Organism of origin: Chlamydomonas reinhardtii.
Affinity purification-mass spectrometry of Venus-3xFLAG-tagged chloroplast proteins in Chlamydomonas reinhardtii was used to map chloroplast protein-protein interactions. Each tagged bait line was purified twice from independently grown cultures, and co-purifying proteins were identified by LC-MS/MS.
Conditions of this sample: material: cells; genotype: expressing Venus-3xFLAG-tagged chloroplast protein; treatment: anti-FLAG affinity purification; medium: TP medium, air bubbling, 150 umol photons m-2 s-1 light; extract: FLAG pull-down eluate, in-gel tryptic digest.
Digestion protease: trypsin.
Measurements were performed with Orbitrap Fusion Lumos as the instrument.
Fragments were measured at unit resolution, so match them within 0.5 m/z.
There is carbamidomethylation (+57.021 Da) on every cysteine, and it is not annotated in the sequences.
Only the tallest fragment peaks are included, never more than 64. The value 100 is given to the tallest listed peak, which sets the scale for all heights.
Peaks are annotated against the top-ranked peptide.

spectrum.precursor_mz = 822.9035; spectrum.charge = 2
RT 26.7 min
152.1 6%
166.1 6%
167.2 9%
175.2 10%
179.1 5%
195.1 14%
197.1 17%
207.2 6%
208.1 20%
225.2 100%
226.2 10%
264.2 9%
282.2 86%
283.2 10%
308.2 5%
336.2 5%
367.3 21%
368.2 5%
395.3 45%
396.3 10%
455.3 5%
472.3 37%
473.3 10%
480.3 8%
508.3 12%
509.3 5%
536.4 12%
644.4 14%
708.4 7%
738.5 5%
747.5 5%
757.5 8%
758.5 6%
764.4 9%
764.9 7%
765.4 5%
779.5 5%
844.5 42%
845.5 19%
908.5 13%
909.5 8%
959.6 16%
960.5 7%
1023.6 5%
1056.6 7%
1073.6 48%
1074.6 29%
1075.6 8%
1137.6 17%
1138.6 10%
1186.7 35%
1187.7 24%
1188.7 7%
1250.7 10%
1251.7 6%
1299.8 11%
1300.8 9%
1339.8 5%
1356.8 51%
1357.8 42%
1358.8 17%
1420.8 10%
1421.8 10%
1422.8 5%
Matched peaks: 175.2 -> y1+ +R, 536.4 -> y4+ +M(+15.99)LT, 708.4 -> y6+ +GD, 908.5 -> y8+ +SI, 1023.6 -> y9+ +D, 1137.6 -> y10+ +N, 1250.7 -> y11+ +I, 1420.8 -> y13+ +GL, 779.5 -> y14++ +H, 225.2 -> b2+ +SH, 282.2 -> b3+ +G, 395.3 -> b4+ +L, 508.3 -> b5+ +I, 207.2 -> b2-H2O+, 208.1 -> b2-NH3+, 264.2 -> b3-H2O+, 197.1 -> a2+, 367.3 -> a4+, 480.3 -> a5+, 396.3 -> b4+ isotope, 509.3 -> b5+ isotope, 909.5 -> y8+ isotope, 1138.6 -> y10+ isotope, 1251.7 -> y11+ isotope, 1421.8 -> y13+ isotope
Shortlist:
#1 SHGLINDSIGDM(+15.99)LTR - 99%
Modifications: oxidation on M12 | Molecular formula: C67H113N21O25S | Mass error: -0.8 ppm | Explained intensity: 45% | Bonds covered: 10 of 14 | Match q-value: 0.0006 | Protein's organism: Chlamydomonas reinhardtii | Neutral mass: 1643.792 Da